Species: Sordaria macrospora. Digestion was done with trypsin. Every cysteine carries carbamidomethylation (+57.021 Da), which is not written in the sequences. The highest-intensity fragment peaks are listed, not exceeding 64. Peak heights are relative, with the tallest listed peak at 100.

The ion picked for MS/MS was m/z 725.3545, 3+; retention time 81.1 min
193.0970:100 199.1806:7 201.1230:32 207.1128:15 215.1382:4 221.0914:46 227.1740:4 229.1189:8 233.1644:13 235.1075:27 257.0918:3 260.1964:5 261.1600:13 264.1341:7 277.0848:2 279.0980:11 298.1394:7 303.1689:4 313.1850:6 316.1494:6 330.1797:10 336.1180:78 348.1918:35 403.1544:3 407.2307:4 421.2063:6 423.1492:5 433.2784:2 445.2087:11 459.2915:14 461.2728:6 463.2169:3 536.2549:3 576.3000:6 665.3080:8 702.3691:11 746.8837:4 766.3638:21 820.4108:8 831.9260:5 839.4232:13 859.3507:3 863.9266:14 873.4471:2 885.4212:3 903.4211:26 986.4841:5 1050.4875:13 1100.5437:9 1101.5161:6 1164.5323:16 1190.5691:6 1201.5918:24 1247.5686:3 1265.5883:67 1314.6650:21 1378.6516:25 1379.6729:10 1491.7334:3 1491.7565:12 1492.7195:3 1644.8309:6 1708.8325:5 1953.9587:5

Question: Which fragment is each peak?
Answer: 260.1964: y2+ +LK; 407.2307: y3+ +M(+15.99); 766.3638: y6+ +TEE; 903.4211: y7+ +H; 1050.4875: y8+ +F; 1164.5323: y9+ +N; 1265.5883: y10+ +T; 1378.6516: y11+ +I; 1491.7565: y12+ +L; 1953.9587: y16+; 221.0914: b2+ +GY; 336.1180: b3+ +D; 702.3691: y6-CH4SO+; 839.4232: y7-CH4SO+; 1247.5686: y10-H2O+; 1314.6650: y11-CH4SO+; 1708.8325: y14-NH3+; 1491.7334: b13-H2O+; 1492.7195: b13-NH3+; 193.0970: a2+; 199.1806: int. LI-CO; 201.1230: int. IS; 207.1128: int. SF-CO; 215.1382: int. IT; 227.1740: int. LI; 229.1189: int. DI; 233.1644: int. FL-CO; 235.1075: int. SF; 261.1600: int. FL; 277.0848: int. EM(+15.99); 279.0980: int. YD; 298.1394: int. DIS-H2O; 316.1494: int. DIS; 330.1797: int. ISF-H2O; 348.1918: int. ISF; 461.2728: int. ISFL; 463.2169: int. DISF

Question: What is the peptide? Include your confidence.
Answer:
- GYDISFLITNFHTEEM(+15.99)LK, 0.99

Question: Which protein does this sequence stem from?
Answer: Actin-related protein 2/3 complex subunit 4 (SMACR_06801, A0A8S8ZJX5), residues 111 to 128.

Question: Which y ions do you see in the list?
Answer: y2, y3, y6, y7, y8, y9, y10, y11, y12 and y16.

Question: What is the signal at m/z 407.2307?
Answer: At m/z 407.2307 the ion is y3+, which denotes the last 3 residues (MLK), charge 1+.

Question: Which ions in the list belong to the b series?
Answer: b2 and b3.